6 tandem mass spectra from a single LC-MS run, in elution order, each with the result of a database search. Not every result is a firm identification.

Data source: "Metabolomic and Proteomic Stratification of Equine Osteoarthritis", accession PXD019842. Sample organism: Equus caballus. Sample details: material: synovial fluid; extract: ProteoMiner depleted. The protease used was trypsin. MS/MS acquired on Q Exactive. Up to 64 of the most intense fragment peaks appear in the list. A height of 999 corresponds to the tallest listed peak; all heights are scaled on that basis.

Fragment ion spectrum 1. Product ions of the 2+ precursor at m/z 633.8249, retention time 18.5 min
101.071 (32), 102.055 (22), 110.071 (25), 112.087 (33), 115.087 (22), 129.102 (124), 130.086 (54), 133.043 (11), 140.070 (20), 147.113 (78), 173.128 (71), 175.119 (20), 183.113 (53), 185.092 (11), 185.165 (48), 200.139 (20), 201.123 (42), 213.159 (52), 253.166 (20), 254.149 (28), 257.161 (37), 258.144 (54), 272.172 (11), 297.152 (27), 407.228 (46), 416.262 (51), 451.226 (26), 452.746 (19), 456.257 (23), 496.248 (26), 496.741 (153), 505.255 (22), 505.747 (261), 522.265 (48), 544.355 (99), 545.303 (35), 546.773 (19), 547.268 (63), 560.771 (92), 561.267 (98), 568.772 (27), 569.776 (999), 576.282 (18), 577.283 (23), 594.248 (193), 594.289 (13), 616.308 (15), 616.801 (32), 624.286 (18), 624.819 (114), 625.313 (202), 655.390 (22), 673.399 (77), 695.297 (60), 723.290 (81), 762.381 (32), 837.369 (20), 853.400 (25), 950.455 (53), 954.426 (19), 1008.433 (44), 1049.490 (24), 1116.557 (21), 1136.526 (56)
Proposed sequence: ISANADELRQK + a sodium ion in place of a proton (+21.982 Da) (site open)
Probability correct: 0.90
Runners-up: none
Species: Equus caballus
Identified fragments: 101.071 imm(Q), 102.055 imm(E), 112.087 imm(R-17), 129.102 y1-18, 130.086 y1-17, 147.113 y1, 173.128 a2, 183.113 b2-18, 201.123 b2, 254.149 b3-18, 257.161 y2-18, 258.144 y2-17, 496.741 b9(2+), 544.355 y4, 560.771 b10(2+), 561.267 b10(2+) 13C, 568.772 y10-17(2+), 577.283 y10(2+), 594.248 b6, 624.819 precursor-18(2+), 625.313 precursor-17(2+), 655.390 y5-18, 673.399 y5, 695.297 a7, 723.290 b7, 1049.490 y9-17, 1136.526 y10-17

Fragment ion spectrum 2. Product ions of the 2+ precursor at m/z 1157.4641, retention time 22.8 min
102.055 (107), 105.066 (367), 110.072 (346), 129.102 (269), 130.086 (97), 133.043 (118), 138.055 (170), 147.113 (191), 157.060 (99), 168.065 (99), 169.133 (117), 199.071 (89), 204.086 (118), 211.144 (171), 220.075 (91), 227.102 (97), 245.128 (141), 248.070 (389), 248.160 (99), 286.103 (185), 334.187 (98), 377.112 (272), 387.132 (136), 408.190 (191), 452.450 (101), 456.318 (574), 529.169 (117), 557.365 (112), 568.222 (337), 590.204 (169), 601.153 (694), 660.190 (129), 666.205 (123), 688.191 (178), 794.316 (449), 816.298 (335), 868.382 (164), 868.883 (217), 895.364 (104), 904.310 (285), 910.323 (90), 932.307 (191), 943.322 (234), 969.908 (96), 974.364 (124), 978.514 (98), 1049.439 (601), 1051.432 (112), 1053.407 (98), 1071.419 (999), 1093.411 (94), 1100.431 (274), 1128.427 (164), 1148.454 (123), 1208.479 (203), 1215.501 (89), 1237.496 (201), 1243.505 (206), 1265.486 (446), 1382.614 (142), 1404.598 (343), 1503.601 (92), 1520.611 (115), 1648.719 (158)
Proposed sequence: no confident match

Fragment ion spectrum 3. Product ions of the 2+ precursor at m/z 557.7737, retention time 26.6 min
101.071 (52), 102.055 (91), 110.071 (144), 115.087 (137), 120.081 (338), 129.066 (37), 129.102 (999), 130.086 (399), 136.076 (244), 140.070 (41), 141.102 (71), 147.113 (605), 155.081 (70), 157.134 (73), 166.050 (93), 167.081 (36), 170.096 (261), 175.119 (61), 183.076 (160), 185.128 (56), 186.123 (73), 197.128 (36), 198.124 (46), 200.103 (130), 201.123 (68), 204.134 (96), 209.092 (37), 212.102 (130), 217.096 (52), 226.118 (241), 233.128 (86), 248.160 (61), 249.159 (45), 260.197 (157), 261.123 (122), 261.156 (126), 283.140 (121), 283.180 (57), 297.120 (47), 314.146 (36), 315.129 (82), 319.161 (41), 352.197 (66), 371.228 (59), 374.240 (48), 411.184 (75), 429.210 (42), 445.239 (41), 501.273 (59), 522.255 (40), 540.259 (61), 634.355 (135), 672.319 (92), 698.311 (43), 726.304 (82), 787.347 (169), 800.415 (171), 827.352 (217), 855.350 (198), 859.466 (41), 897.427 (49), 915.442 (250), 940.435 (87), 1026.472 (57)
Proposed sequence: AQDFLEELK with a sodium ion in place of a proton (+21.982 Da); the site is not settled
Probability correct: 0.90
Runners-up: none
Species: Equus caballus
Identified fragments: 101.071 imm(Q), 102.055 imm(E), 120.081 imm(F), 129.102 y1-18, 130.086 y1-17, 147.113 y1, 183.076 b2-17, 200.103 b2, 260.197 y2, 297.120 b3-18, 315.129 b3, 371.228 y3-18, 522.255 y8(2+), 540.259 y4, 698.311 a6, 726.304 b6, 800.415 y6, 827.352 a7, 855.350 b7, 897.427 y7-18, 915.442 y7, 1026.472 y8-17

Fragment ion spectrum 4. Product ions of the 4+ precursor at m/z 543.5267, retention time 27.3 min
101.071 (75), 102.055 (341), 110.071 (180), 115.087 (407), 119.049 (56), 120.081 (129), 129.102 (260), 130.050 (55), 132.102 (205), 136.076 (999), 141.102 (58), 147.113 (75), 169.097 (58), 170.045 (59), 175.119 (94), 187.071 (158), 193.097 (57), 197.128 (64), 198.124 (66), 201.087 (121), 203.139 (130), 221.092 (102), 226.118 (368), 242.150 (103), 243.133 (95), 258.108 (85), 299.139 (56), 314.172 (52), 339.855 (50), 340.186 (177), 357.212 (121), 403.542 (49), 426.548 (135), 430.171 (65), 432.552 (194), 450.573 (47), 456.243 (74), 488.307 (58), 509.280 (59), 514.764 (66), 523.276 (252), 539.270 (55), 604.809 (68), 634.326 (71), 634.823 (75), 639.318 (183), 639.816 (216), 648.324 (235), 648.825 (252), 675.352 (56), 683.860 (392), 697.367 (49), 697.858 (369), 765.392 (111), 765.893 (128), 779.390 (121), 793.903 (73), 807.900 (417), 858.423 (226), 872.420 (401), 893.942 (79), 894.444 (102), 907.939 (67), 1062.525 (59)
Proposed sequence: C(cam)PGRRPAIHYSVYGEAPQI
Probability correct: 0.99
Runners-up: none
Bond coverage: 9 of 18; Species: Equus caballus; Cleavage: one end was not made by the enzyme
Identified fragments: 101.071 imm(Q), 102.055 imm(E), 110.071 imm(H), 132.102 y1, 136.076 imm(Y), 141.102 internal-PA-28, 169.097 internal-PA, 187.071 internal-GE, 193.097 internal-YG-28, 198.124 internal-PQ-28, 201.087 internal-EA, 221.092 internal-YG, 226.118 internal-PQ, 242.150 y2-18, 243.133 y2-17, 258.108 internal-GEA, 340.186 y3-17, 357.212 y3, 403.542 b10(3+), 432.552 b11(3+), 514.764 b9-17(2+), 523.276 b9(2+), 539.270 precursor-17(4+), 604.809 b10(2+), 639.318 b11-18(2+), 639.816 b11-17(2+), 648.324 b11(2+), 648.825 b11(2+) 13C, 697.858 b12(2+), 779.390 b13(2+), 807.900 b14(2+), 872.420 b15(2+), 907.939 b16(2+)

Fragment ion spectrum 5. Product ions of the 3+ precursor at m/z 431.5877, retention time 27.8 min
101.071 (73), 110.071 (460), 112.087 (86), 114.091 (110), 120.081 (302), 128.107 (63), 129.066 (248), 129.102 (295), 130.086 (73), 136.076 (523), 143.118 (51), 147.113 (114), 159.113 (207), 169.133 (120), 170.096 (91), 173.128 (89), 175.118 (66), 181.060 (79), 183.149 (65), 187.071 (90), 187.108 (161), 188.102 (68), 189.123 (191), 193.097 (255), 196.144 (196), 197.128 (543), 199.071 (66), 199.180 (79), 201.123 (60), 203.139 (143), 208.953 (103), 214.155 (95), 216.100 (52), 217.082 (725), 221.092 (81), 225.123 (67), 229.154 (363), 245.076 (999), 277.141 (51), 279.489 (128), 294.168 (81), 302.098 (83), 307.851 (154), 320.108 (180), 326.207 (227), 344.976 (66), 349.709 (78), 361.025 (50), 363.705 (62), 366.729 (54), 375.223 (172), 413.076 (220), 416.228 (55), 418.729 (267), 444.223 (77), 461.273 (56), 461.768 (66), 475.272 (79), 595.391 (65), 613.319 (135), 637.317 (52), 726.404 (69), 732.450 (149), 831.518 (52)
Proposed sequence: QIGYVHRLPPL
Probability correct: 0.99
Runners-up: none
Bond coverage: 5 of 10; Species: Equus caballus; Cleavage: one end was not made by the enzyme
Identified fragments: 101.071 a1, 110.071 imm(H), 112.087 imm(R-17), 114.091 y1-18, 136.076 imm(Y), 214.155 a2, 225.123 b2-17, 229.154 y2, 326.207 y3, 366.729 y6(2+), 418.729 b7-18(2+), 444.223 b4-18, 475.272 b8-18(2+), 595.391 y5, 732.450 y6, 831.518 y7

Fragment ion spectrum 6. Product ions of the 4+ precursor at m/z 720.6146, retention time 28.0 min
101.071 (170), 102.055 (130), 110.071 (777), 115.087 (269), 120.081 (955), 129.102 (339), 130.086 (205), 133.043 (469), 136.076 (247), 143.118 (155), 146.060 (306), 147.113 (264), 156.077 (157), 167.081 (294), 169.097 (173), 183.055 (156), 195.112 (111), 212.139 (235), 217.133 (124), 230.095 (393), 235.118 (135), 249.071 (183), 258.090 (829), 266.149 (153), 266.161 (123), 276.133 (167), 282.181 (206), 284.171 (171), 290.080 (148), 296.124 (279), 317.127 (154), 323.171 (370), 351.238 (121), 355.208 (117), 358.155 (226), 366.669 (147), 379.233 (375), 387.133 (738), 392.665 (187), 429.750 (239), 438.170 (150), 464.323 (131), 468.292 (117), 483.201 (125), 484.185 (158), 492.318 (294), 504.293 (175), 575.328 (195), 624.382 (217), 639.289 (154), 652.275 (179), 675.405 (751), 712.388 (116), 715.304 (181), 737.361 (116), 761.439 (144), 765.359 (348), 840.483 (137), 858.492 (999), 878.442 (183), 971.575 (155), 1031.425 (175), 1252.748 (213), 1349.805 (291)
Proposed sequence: W(diox)SSPPQC(cam)VGIPC(cam)EPPALIPHGVLAHK
Probability correct: 0.35
Runners-up: none
Identified fragments: 101.071 imm(Q), 102.055 imm(E), 110.071 imm(H), 129.102 y1-18, 130.086 y1-17, 133.043 imm(C(cam)), 147.113 y1, 266.149 internal-PPA, 266.161 y2-18, 282.181 internal-PAL, 284.171 y2, 317.127 internal-C(cam)VG, 323.171 internal-PPQ, 355.208 y3, 379.233 internal-PPAL, 387.133 internal-PC(cam)E, 429.750 y8(2+), 468.292 y4, 483.201 internal-PPQC(cam), 484.185 internal-PC(cam)EP, 492.318 internal-PPALI, 504.293 internal-PHGVL, 575.328 internal-PHGVLA, 624.382 y6, 639.289 internal-PPQC(cam)VG, 652.275 internal-PC(cam)EPPA, 675.405 y13(2+), 715.304 b6, 761.439 y7, 858.492 y8, 971.575 y9, 1031.425 b9, 1252.748 y12, 1349.805 y13